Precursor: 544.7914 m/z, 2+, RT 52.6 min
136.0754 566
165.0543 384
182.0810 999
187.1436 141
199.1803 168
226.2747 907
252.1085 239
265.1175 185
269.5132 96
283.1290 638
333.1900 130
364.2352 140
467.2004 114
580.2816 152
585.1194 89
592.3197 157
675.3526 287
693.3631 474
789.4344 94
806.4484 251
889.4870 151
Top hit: LLHNNTLTY
Est. probability: 0.99
Monoisotopic mass: 1087.5662 Da | Error: +1.9 ppm | Measured neutral mass: 1087.568 Da | Termini: one end was not made by the enzyme | Residues whose order the peaks leave open: L1-H3
What each peak is:
| m/z | ion |
|---|---|
| 182.0810 | y(1) |
| 283.1290 | y(2) |
| 364.2352 | b(3) |
| 592.3197 | b(5) |
| 693.3631 | b(6) |
| 806.4484 | b(7) |
| 265.1175 | y(2)-H2O |
| 675.3526 | b(6)-H2O |
| 789.4344 | b(7)-NH3 |
| 889.4870 | b(8)-H2O |
| 199.1803 | a(2) |
| 252.1085 | internal HN |
| 467.2004 | internal HNNT |
| 136.0754 | imm. Y |

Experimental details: Species listed for the study: Synechocystis sp. PCC 6803 and Chlamydomonas reinhardtii. Sample details: extract: co-immunoprecipitation eluate, in-gel trypsin digest. For digestion, trypsin was used. Note that fragmentation was by HCD.